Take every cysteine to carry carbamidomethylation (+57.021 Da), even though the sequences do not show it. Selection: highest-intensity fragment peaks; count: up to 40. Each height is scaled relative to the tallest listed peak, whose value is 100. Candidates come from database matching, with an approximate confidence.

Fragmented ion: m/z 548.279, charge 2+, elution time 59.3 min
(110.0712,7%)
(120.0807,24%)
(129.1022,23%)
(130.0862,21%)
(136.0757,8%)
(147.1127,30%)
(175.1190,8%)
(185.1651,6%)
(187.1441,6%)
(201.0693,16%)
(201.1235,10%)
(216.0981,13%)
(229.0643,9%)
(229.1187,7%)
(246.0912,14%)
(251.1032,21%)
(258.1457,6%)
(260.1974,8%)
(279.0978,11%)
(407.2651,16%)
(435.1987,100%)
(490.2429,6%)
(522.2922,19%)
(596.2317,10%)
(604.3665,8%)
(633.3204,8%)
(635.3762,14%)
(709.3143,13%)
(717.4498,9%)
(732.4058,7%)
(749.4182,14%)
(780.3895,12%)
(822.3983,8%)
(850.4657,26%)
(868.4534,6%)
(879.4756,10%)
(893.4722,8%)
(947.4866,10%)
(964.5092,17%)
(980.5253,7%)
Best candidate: MNTNIDFLK
Chance of being right: 0.99
Next best: none
PTMs: none
Calculated mass: 1094.5430 Da
Share of listed intensity explained: 42%
Bonds covered: 8 of 8
Order not shown by the fragments: none
Marked peaks:
147.11: y1+
260.20: y2+
407.27: y3+
522.29: y4+
635.38: y5+
749.42: y6+
850.47: y7+
964.51: y8+
246.09: b2+
129.10: y1-H2O+
130.09: y1-NH3+
947.49: y8-NH3+
229.06: b2-NH3+
120.08: immonium F

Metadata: The sample is from Dehalobacter restrictus. Enzyme used for proteolysis: trypsin. Mass spectrometer: Orbitrap Exploris 480. Fragmentation method: HCD.